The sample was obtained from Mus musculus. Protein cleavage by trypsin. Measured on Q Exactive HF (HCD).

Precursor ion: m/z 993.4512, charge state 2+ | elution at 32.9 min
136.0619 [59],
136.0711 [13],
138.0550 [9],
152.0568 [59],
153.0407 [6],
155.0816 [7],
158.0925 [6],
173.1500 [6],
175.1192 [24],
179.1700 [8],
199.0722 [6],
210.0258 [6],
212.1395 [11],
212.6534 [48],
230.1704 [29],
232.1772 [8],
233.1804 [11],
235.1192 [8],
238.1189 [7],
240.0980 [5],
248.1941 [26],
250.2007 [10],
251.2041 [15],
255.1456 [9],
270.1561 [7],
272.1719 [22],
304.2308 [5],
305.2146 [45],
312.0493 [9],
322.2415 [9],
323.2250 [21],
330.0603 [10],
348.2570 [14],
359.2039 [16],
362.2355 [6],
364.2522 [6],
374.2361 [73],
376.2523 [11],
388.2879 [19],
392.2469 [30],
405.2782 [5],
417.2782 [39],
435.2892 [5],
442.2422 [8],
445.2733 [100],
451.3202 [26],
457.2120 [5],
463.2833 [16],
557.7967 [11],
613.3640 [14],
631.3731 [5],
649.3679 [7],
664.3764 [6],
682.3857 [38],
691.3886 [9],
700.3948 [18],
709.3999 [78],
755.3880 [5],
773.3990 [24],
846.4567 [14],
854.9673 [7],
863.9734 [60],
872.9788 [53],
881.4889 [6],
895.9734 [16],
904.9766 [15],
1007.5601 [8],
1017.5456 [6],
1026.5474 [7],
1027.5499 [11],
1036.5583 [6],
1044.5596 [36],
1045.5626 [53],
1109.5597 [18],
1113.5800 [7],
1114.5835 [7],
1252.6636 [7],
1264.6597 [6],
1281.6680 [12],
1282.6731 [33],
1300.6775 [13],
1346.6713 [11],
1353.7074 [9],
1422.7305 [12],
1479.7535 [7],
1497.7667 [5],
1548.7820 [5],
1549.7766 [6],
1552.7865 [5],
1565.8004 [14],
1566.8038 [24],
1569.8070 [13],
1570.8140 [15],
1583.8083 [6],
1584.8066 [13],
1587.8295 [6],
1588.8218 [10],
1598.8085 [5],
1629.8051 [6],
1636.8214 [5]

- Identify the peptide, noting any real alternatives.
  (+304.21)-SAPAS(+79.97)PT(+79.97)HPGLM(+15.99)SPR [near certain, 98%]

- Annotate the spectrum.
  b2-18 445.2733
y7-64 709.3999
whole tag 305.2146
b1 392.2469
y1 175.1192
y7 773.3990
y2 272.1719
b5-98 700.3948
y3 359.2039
b2 463.2833
y8-64 846.4567
b4-18 613.3640
y2-17 255.1456
y4-64 442.2422
a1 364.2522
y1-17 158.0925
y7-18 755.3880
b4 631.3731
a2 435.2892